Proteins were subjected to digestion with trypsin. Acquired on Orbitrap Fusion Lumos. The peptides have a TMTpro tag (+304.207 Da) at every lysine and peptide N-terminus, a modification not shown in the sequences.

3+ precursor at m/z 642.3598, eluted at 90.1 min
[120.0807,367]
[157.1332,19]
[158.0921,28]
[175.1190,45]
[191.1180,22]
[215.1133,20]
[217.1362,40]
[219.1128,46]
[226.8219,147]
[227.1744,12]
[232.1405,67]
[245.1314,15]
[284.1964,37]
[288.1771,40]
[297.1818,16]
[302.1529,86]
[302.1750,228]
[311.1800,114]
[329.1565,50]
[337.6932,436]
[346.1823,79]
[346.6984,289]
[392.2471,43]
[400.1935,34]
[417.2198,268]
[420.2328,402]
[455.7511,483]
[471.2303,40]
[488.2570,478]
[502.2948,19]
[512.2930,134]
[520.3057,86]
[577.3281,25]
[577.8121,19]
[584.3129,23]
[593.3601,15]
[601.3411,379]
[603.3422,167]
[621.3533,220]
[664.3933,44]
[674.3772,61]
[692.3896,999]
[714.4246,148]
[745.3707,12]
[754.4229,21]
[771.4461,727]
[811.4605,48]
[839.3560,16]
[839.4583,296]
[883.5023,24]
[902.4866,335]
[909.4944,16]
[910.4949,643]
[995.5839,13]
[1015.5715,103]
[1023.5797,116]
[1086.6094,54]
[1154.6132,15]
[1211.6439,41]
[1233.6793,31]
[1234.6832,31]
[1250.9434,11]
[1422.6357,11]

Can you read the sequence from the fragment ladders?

With m/z 642.3598 and charge 3+, the precursor has a neutral mass of 1924.058 Da.

In the y series, reading runs from the C-terminus and begins at water plus a proton (19.018):
y1 175.1190: +156.1012 = R
y2 232.1405: +57.0215 = G
y3 346.1823: +114.0418 = N
y4 417.2198: +71.0375 = A
y5 488.2570: +71.0372 = A
y6 601.3411: +113.0841 = L/I
y7 714.4246: +113.0835 = L/I
y8 771.4461: +57.0215 = G
y9 902.4866: +131.0405 = M
y10 1015.5715: +113.0849 = L/I
y11 1086.6094: +71.0379 = A
y12 1233.6793: +147.0699 = F
From the final y ion to the whole peptide (MH+): 691.39 = an unassigned stretch

Beginning at a proton (1.007), read the b ions from the N-terminus:
b1 392.2471: +391.2398 = S with the terminal +304.21
b2 520.3057: +128.0586 = Q
b3 621.3533: +101.0476 = T
b4 692.3896: +71.0363 = A
b5 839.4583: +147.0687 = F
b6 910.4949: +71.0366 = A
b7 1023.5797: +113.0848 = L/I
b8 1154.6132: +131.0335 = M
b9 1211.6439: +57.0307 = G

Match: SQTAFALMGLLAANGR, calculated mass 1924.053 Da. The steps do not tell L from I, so the letters chosen there are not shown by the ladders.

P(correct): 99%
Fragment annotation:
120.0807: imm F
158.0921: y1-NH3
175.1190: y1
191.1180: int. AF-CO
215.1133: y2-NH3
217.1362: int. LM-CO
219.1128: int. AF
227.1744: int. LL
232.1405: y2
245.1314: int. LM
284.1964: int. GLL
302.1529: int. LMG
329.1565: y3-NH3
346.1823: y3
392.2471: b1
400.1935: y4-NH3
417.2198: y4
471.2303: y5-NH3
488.2570: y5
502.2948: b2-H2O
520.3057: b2
584.3129: y6-NH3
593.3601: a3
601.3411: y6
603.3422: b3-H2O
621.3533: b3
664.3933: a4
674.3772: b4-H2O
692.3896: b4
714.4246: y7
754.4229: y8-NH3
771.4461: y8
811.4605: a5
839.4583: b5
902.4866: y9
910.4949: b6
995.5839: a7
1015.5715: y10
1023.5797: b7
1086.6094: y11
1154.6132: b8
1211.6439: b9
1233.6793: y12
1234.6832: y12 M+1